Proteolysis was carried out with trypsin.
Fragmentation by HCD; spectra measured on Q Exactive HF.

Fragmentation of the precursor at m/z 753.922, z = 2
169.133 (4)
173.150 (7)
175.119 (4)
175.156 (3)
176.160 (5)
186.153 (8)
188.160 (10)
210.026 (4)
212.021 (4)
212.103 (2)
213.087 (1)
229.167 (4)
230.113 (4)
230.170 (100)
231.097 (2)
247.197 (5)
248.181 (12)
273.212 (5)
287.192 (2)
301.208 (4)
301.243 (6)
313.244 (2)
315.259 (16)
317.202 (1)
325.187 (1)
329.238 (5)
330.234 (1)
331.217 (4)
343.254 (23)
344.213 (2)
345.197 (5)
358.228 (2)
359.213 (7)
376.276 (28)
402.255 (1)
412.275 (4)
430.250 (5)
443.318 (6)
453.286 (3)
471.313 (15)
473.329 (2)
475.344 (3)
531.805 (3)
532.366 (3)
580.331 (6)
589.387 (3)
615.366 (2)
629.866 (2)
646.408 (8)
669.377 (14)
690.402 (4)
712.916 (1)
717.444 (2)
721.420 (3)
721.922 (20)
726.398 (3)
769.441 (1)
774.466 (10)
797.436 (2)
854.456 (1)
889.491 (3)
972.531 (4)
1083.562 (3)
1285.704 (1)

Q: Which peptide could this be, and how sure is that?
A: [TMT6plex]-LQM[Oxidation]DGAGGGVK[TMT6plex]
Probability: 99%

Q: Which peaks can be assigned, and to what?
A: 230.170: cleaved tag, 315.259: a(1), 343.254: b(1), 376.276: y(1), 443.318: a(2), 471.313: b(2), 475.344: y(2), 532.366: y(3), 589.387: y(4), 646.408: y(5), 669.377: b(4)-CH4SO, 717.444: y(6), 721.922: prec-CH4SO^2+, 726.398: b(5)-CH4SO, 774.466: y(7), 797.436: b(6)-CH4SO, 854.456: b(7)-CH4SO, 889.491: y(8), 972.531: y(9)-CH4SO

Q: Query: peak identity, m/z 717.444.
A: Peak at m/z 717.444, assigned y(6): the last 6 residues (AGGGVK), charge 1+.

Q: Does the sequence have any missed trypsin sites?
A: Missed sites: 0.

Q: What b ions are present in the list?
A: b1 and b2.